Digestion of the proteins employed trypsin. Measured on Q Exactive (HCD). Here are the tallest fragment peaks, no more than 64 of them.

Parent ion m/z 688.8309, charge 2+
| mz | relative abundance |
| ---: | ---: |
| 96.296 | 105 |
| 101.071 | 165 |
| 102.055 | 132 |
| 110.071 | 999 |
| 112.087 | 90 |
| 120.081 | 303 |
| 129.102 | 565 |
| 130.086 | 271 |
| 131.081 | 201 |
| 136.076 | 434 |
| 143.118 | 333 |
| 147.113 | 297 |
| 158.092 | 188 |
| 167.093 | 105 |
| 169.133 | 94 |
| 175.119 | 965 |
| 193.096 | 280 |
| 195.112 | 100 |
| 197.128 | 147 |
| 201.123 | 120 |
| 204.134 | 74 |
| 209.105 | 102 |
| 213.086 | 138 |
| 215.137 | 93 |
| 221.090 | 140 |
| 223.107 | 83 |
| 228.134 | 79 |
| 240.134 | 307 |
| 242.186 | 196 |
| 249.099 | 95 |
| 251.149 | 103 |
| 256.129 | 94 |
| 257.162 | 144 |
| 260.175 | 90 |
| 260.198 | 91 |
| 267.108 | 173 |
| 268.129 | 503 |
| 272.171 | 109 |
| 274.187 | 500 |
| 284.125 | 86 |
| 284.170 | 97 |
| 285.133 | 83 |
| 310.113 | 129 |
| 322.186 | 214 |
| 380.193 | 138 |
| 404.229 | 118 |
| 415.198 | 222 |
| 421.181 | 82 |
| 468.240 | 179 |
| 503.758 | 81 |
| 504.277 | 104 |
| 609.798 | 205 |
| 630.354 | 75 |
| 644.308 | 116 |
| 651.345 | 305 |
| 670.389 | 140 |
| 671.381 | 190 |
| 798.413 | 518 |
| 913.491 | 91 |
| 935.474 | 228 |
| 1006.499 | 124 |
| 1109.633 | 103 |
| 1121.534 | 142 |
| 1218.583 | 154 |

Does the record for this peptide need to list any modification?
Yes, the peptide is modified: carbamidomethylation on the N-terminus.

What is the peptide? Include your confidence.
(+57.02)-TPDAHFFTEVR 0.90

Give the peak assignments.
E immonium 102.055; H immonium 110.071; R-NH3 immonium 112.087; F immonium 120.081; a1 131.081; y1-NH3 158.092; y1 175.119; internal PD 213.086; a2 228.134; b2 256.129; y2-NH3 257.162; y2 274.187; internal PDA 284.125; internal HF 285.133; internal PDAH 421.181; y7(2+) 468.240; y8(2+) 503.758; y4 504.277; y10(2+) 609.798; y5 651.345; y6 798.413; y7 935.474; y8 1006.499; y9 1121.534; y10 1218.583

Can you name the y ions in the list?
y1, y2, y4, y5, y6, y7, y8, y9 and y10.

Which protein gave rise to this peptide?
Respiratory nitrate reductase 1 alpha chain (narG, P09152), residues 262 to 272; the same sequence is also encoded elsewhere (other genes: 1).

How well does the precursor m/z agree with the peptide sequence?
The calculated m/z is 688.8333, so the error is -3.5 ppm.